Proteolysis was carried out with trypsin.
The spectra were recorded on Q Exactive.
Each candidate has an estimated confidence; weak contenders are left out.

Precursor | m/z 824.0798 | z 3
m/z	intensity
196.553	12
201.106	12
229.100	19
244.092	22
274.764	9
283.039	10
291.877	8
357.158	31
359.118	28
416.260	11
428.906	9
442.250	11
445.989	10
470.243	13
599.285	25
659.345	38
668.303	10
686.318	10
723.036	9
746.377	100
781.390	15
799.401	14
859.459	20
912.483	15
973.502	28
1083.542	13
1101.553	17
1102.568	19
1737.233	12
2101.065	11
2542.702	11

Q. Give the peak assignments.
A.
416.26: y3
659.35: y6
746.38: y7
859.46: y8
973.50: y9
1101.55: y10
229.10: b2
357.16: b3
470.24: b4
599.29: b5
686.32: b6
799.40: b7
912.48: b8
1083.54: y10-H2O
668.30: b6-H2O
781.39: b7-H2O
201.11: a2
442.25: a4
244.09: DQ internal
359.12: DQD internal

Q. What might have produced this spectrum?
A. PMQIESIIDQDVQNLSGGELQR
Confidence in the match: 99%
Could also be: -